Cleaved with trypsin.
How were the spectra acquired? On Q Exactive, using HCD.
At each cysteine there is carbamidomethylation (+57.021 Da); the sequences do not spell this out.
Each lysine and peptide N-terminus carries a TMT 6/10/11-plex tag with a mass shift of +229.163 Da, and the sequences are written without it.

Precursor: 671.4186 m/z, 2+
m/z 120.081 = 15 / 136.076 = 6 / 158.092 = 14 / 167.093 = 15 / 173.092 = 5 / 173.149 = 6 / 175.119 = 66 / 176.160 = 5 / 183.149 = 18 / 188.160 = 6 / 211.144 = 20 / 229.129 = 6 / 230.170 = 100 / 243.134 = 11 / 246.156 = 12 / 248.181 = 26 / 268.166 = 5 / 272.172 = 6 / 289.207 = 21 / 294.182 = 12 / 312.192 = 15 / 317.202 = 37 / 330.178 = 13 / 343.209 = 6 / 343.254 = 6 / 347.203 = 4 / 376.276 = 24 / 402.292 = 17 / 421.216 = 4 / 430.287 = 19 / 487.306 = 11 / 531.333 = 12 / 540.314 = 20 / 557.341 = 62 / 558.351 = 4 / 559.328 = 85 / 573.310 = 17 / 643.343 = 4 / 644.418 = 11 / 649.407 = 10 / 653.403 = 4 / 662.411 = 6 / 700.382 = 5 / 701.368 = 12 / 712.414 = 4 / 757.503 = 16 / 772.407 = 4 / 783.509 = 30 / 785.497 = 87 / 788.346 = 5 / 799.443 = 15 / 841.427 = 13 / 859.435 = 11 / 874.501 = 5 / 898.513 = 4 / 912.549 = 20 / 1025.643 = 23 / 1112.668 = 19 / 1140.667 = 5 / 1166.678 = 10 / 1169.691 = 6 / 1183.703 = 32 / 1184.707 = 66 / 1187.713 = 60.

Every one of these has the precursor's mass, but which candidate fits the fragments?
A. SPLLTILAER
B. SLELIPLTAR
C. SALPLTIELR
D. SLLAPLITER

B; SLELIPLTAR. Matched b and y ion counts: 3 for A, 11 for B, 3 for C and 5 for D.

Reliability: 99%
Peak labels:
| m/z | ion |
|---|---|
| 158.092 | y1-NH3+ |
| 173.092 | internal TA |
| 175.119 | y1+ |
| 183.149 | internal IP-CO |
| 211.144 | internal IP |
| 229.129 | y2-NH3+ |
| 230.170 | cleaved tag |
| 243.134 | internal LE |
| 246.156 | y2+ |
| 289.207 | a1+ |
| 294.182 | internal PLT-H2O |
| 312.192 | internal PLT |
| 317.202 | b1+ |
| 330.178 | y3-NH3+ |
| 347.203 | y3+ |
| 402.292 | a2+ |
| 430.287 | b2+ |
| 531.333 | a3+ |
| 540.314 | y5-NH3+ |
| 557.341 | y5+ |
| 559.328 | b3+ |
| 653.403 | y6-NH3+ |
| 662.411 | p-H2O++ |
| 757.503 | a5+ |
| 783.509 | y7+ |
| 785.497 | b5+ |
| 912.549 | y8+ |
| 1025.643 | y9+ |
Probably mixed in: DLDQASLAAVSQQLAPR (3+, m/z 671.37): y2+ 272.172, y3+ 343.209, b3+ 573.310, b4+ 701.368, y6+ 712.414, b5+ 772.407, y7+ 799.443, b6+ 859.435, y8+ 898.513